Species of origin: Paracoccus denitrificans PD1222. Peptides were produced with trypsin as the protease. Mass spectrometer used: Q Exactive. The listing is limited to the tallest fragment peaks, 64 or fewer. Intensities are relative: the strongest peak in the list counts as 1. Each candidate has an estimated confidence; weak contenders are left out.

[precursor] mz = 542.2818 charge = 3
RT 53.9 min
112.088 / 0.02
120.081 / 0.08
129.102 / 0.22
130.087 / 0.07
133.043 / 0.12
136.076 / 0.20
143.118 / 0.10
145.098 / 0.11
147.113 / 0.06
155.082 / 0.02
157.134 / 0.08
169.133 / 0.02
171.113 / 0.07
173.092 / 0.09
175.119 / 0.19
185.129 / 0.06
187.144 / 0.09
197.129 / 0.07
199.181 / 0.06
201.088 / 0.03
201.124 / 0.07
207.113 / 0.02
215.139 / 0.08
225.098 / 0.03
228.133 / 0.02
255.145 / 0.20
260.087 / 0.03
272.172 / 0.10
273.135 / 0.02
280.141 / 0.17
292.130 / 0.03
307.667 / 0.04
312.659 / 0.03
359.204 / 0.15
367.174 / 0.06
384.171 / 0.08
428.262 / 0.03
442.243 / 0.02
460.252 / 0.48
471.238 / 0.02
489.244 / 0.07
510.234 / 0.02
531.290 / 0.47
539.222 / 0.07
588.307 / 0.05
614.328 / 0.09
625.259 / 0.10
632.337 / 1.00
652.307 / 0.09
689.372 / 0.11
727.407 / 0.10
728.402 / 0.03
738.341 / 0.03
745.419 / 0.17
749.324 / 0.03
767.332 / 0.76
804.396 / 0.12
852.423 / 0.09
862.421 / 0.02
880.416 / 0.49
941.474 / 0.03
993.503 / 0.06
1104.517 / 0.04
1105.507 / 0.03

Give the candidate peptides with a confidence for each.
AAHSGDLDLLTATSPR
Confidence: 0.99

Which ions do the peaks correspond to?
632.337 -> y6, 767.332 -> b8, 880.416 -> b9, 460.252 -> y4, 531.290 -> y5, 255.145 -> y2-17, 175.119 -> y1, 280.141 -> b3, 745.419 -> y7, 359.204 -> y3, 145.098 -> int. TA-28, 727.407 -> y7-18, 272.172 -> y2, 187.144 -> int. LT-28, 852.423 -> a9, 652.307 -> b7, 173.092 -> int. TA, 614.328 -> y6-18, 384.171 -> b8^2+, 215.139 -> int. LT, 197.129 -> int. LT-18, 539.222 -> b6, 993.503 -> b10, 367.174 -> b4, 307.667 -> y6-18^2+, 260.087 -> int. SGD, 749.324 -> b8-18, 728.402 -> y7-17, 225.098 -> int. HS, 112.088 -> imm R-17, 155.082 -> int. TA-18, 442.243 -> y4-18